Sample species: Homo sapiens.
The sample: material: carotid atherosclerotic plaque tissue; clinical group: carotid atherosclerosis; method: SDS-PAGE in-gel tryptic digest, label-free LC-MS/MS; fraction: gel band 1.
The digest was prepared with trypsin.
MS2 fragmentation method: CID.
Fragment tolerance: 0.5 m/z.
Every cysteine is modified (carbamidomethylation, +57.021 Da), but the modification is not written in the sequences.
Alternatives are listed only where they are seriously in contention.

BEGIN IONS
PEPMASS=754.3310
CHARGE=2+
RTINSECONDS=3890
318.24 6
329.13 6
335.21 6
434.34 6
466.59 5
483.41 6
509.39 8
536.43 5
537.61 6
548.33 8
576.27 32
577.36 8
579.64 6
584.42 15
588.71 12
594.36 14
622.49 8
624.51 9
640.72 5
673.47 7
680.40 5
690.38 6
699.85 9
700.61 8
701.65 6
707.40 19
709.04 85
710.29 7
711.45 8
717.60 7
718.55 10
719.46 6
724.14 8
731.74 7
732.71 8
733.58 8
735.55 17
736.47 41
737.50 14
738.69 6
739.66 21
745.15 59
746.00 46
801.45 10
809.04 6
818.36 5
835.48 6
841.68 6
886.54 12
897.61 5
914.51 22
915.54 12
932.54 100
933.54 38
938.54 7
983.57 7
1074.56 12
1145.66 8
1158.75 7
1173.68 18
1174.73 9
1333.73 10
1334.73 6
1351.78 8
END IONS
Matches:
1. (+27.99)-GSCSRPQLCVCR, moderate, 75%
2. GS(+27.99)CSRPQLCVCR, very low, 5%
Taxon: Homo sapiens
Neutral mass: 1506.647 Da
Peak annotations for the leading candidate: 318.24: y(2)-17, 335.21: y(2), 434.34: y(3), 548.33: a(5), 576.27: b(5), 588.71: y(9)^2, 594.36: y(4), 673.47: b(6), 690.38: y(5)-17, 707.40: y(5), 745.15: p-18^2, 801.45: b(7), 835.48: y(6), 886.54: a(8), 897.61: b(8)-17, 914.51: b(8), 932.54: y(7), 933.54: y(7) isotope, 1074.56: b(9), 1145.66: a(10), 1158.75: y(9)-17, 1173.68: b(10), 1174.73: b(10) isotope, 1333.73: b(11), 1334.73: b(11) isotope